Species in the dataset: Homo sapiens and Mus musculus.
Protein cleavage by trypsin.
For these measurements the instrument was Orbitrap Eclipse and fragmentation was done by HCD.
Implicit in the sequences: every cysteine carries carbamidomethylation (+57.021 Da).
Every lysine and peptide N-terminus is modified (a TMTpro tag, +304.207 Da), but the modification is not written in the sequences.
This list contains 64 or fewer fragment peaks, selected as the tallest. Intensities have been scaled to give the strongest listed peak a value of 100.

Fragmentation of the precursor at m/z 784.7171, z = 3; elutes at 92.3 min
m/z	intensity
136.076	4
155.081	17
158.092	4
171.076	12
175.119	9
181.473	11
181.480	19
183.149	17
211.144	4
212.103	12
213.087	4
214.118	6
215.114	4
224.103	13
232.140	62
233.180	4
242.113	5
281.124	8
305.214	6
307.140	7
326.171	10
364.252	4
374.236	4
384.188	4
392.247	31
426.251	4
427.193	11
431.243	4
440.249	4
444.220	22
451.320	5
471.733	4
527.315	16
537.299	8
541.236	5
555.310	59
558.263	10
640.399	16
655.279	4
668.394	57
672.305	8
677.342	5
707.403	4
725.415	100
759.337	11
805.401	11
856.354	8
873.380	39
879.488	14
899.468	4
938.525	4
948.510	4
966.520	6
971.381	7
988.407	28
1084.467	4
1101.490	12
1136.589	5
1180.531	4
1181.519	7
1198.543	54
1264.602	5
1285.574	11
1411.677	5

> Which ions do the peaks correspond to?
136.076: immonium Y | 155.081: internal GP | 158.092: y1-NH3 | 175.119: y1 | 183.149: internal PL-CO | 211.144: internal PL | 212.103: internal NP | 213.087: internal PN[Deamidated] | 215.114: y2-NH3 | 224.103: internal PGS-H2O | 232.140: y2 | 242.113: internal PGS | 305.214: cleaved tag | 326.171: internal PLD | 364.252: a1 | 392.247: b1 | 427.193: y4-NH3 | 444.220: y4 | 527.315: a2 | 537.299: b2-H2O | 541.236: y5-NH3 | 555.310: b2 | 558.263: y5 | 640.399: a3 | 655.279: y6-NH3 | 668.394: b3 | 672.305: y6 | 707.403: b4-H2O | 725.415: b4 | 759.337: y7 | 856.354: y8-NH3 | 873.380: y8 | 879.488: b6 | 938.525: a7 | 948.510: b7-H2O | 966.520: b7 | 971.381: y9-NH3 | 988.407: y9 | 1084.467: y10-NH3 | 1101.490: y10 | 1136.589: b9-H2O | 1180.531: y11-H2O | 1181.519: y11-NH3 | 1198.543: y11 | 1285.574: y12

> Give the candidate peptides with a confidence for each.
SYLGPGSTSPLDNSNNPN[Deamidated]GR
Probability correct: 0.99

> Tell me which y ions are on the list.
y1, y2, y4, y5, y6, y7, y8, y9, y10, y11 and y12.